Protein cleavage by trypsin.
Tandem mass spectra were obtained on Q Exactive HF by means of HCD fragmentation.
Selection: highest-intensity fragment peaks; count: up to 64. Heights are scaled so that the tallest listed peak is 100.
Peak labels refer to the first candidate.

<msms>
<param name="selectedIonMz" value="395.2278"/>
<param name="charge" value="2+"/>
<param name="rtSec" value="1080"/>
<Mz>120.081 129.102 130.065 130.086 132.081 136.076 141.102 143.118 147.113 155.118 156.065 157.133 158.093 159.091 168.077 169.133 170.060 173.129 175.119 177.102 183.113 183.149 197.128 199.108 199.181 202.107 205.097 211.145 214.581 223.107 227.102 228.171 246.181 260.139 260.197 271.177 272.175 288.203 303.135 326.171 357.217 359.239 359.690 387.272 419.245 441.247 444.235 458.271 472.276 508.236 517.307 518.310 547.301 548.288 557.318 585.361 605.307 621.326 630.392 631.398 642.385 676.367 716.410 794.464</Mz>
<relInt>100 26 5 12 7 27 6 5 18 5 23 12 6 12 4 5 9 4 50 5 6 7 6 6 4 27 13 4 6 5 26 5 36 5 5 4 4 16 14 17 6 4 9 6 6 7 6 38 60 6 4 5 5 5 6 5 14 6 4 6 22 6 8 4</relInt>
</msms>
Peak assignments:
147.11: y1 +K
246.18: y2 +V
472.28: y4 +PE
585.36: y5 +I
642.39: y6 +G
205.10: b2 +FG
129.10: y1-H2O
130.09: y1-NH3
228.17: y2-H2O
357.22: y3-H2O
177.10: a2
326.17: internal PEV
120.08: immonium F
Ranked matches:
* FGIPEVK (confidence 0.95)
Modified residues: none; Chemical formula: C38H60N8O10; Calculated monoisotopic mass: 788.4432 Da; Precursor error: -2.8 ppm; Explained intensity: 40%; Backbone bonds with an ion: 5 of 6; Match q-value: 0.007; Observed mass: 788.441 Da; Residues whose order the peaks leave open: P4-E5